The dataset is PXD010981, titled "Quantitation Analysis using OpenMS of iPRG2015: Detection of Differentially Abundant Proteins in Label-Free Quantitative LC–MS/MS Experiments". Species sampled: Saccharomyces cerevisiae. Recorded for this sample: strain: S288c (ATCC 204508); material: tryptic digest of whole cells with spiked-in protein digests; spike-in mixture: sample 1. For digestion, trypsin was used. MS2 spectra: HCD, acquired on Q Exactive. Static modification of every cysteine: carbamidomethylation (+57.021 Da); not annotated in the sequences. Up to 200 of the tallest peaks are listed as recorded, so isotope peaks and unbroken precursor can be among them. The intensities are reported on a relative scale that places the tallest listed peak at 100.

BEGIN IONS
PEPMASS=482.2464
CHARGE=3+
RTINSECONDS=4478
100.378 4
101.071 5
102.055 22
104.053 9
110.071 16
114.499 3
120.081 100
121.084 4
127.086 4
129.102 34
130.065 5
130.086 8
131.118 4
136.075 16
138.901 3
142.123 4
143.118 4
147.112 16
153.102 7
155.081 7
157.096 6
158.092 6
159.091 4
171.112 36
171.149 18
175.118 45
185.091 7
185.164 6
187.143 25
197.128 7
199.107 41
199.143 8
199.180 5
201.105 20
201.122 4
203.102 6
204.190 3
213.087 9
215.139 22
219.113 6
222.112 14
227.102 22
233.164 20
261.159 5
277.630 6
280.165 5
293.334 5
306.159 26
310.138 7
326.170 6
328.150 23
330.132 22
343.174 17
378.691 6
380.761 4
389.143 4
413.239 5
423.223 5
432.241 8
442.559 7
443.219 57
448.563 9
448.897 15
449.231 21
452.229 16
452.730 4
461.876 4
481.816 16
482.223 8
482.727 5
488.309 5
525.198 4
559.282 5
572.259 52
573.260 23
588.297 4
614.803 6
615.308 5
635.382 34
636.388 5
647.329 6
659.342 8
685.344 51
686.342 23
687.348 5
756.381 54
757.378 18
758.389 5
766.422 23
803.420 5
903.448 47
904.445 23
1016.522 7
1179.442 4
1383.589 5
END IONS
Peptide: TPETLFALEHMR, high, 99%
Modified residues: none; Molecular formula: C64H101N17O19S; Calculated mass: 1443.7180 Da; Error: -0.5 ppm; Bond coverage: 10 of 11; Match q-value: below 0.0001; Protein match: Myosin-5 (MYO5, Q04439); Organism: Saccharomyces cerevisiae
Fragment annotation: immonium E = 102.06, immonium M = 104.05, immonium H = 110.07, immonium F = 120.08, immonium F isotope = 121.08, y1-NH3 = 158.09, a2 = 171.11, y1 = 175.12, TL-CO internal = 187.14, TL-H2O internal = 197.13, b2 = 199.11, TL internal = 215.14, FA internal = 219.11, y3++ = 222.11, PE internal = 227.10, LF-CO internal = 233.16, LF internal = 261.16, y4-H2O++ = 277.63, y2 = 306.16, b3-H2O = 310.14, b3 = 328.15, y5++ = 343.17, y6++ = 378.69, y3 = 443.22, y11+++ = 448.56, y7++ = 452.23, y7++ isotope = 452.73, y4 = 572.26, y4 isotope = 573.26, PETLF internal = 588.30, y10-H2O++ = 614.80, y10-H2O++ isotope = 615.31, PETLFA internal = 659.34, y5 = 685.34, y5 isotope = 686.34, y5 2nd isotope = 687.35, y6 = 756.38, y6 isotope = 757.38, y7 = 903.45, y7 isotope = 904.45